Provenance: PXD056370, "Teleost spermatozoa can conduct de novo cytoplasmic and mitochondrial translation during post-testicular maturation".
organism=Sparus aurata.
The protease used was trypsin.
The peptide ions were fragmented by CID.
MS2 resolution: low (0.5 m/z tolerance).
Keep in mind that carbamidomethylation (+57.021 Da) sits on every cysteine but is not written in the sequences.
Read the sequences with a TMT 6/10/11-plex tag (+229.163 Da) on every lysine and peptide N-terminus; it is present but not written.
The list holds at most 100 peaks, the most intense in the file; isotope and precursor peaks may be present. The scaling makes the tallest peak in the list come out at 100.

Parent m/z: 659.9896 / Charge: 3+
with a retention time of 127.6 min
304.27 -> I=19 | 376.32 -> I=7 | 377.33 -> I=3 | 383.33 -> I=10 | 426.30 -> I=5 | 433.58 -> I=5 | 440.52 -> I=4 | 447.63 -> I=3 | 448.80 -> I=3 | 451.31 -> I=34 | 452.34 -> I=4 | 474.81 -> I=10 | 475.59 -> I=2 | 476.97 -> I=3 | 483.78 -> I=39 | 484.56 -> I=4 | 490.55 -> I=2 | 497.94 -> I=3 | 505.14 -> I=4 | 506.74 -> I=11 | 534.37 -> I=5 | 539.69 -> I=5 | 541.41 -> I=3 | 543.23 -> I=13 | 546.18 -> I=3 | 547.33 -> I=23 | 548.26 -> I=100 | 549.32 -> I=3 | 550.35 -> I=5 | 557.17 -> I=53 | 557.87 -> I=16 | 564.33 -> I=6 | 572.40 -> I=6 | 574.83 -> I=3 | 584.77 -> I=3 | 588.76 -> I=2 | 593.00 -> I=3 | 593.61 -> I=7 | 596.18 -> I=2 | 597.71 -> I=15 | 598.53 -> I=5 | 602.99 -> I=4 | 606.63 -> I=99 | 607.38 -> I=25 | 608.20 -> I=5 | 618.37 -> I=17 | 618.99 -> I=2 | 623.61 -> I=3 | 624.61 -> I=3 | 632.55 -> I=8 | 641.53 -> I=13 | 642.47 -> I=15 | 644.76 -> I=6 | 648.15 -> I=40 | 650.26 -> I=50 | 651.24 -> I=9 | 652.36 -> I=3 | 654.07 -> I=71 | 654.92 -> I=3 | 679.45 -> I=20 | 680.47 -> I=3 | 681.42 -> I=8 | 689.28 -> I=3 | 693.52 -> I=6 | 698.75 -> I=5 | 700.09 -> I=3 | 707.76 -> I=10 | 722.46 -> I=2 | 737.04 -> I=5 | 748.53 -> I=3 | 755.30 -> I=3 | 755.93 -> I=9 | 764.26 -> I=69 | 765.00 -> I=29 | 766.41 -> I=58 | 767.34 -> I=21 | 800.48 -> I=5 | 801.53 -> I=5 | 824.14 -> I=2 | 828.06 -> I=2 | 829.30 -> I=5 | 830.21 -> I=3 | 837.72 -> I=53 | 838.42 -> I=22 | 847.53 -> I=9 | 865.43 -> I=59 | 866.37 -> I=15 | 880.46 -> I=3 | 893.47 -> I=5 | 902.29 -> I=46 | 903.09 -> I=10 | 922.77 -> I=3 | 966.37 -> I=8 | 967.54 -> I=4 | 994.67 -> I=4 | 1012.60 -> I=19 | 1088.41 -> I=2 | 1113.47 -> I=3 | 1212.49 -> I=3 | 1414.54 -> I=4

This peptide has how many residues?
15 residues in total.

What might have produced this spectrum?
1. AM(ox)GIM(ox)NSFVSDIFER - confident

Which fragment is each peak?
304.27 y2, 383.33 b5++, 451.31 y3, 452.34 y3 iso1, 474.81 b7-H2O++, 483.78 b7++, 506.74 y8++, 547.33 y4-NH3, 548.26 b8-H2O++, 550.35 y9++, 557.17 b8++, 564.33 y4, 618.37 b4, 641.53 b10-H2O++, 650.26 b10++, 654.07 prec-H2O+++, 679.45 y5, 680.47 y5 iso1, 707.76 b11++, 764.26 b12++, 766.41 y6, 767.34 y6 iso1, 837.72 b13++, 847.53 y7-H2O, 865.43 y7, 866.37 y7 iso1, 902.29 b14++, 1012.60 y8

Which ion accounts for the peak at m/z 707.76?
m/z 707.76 is identified as b11++, representing the first 11 residues (AMGIMNSFVSD), charge 2+.

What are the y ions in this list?
y2, y3, y4, y5, y6, y7, y8 and y9.

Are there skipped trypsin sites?
None.